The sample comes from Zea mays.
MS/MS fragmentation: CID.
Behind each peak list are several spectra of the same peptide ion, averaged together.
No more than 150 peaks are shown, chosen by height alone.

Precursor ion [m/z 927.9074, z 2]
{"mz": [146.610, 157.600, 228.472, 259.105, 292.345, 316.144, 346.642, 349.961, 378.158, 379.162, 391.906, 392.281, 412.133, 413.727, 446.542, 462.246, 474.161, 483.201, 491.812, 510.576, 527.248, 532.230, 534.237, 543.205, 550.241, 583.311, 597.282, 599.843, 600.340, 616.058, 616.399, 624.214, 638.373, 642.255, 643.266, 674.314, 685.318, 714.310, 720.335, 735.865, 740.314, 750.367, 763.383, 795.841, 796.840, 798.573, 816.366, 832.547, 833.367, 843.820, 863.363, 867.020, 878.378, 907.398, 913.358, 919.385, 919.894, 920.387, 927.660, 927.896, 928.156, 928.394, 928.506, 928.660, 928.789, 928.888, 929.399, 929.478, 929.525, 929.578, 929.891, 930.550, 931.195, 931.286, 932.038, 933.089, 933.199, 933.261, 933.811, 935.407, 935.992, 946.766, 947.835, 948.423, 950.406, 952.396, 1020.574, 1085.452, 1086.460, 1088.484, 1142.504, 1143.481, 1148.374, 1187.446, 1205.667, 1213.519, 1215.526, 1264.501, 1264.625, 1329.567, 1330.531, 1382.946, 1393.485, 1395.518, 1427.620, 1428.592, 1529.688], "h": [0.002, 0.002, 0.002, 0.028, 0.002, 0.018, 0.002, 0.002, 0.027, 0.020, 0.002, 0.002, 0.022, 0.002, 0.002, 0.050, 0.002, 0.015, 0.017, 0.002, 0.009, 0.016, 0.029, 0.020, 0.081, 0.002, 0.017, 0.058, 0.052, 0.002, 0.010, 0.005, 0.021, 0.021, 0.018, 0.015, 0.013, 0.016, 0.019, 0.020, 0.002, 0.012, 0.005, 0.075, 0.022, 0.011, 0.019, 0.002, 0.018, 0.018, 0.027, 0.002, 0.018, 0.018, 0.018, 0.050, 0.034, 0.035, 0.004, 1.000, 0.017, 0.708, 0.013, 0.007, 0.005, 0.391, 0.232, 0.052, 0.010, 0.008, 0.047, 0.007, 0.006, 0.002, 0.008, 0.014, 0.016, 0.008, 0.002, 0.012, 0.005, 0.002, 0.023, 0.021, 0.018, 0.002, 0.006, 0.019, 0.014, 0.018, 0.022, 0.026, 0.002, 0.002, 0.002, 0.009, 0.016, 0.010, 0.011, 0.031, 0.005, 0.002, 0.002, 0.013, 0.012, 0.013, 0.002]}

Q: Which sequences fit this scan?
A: TYYVDAGHDNQEGMVR [firm]

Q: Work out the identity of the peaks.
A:
m/z 378.158: YVD internal
m/z 462.246: y4
m/z 527.248: b4
m/z 534.237: y9-H2O++
m/z 642.255: b5
m/z 643.266: b5 isotope
m/z 714.310: y13++
m/z 795.841: y14++
m/z 816.366: y7-NH3
m/z 833.367: y7
m/z 907.398: b8
m/z 919.385: p-NH3++
m/z 919.894: p-NH3++ isotope
m/z 920.387: p-NH3++ 2nd isotope
m/z 927.896: p++
m/z 928.394: p++ isotope
m/z 948.423: y8
m/z 1085.452: y9
m/z 1086.460: y9 isotope
m/z 1142.504: y10
m/z 1213.519: y11
m/z 1264.501: b11
m/z 1427.620: y13

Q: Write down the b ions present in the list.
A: b4, b5, b8 and b11.

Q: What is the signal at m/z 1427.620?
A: m/z 1427.620 = y13; the last 13 residues (VDAGHDNQEGMVR), charge 1+.

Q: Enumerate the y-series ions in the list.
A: y4, y7, y8, y9, y10, y11, y13 and y14.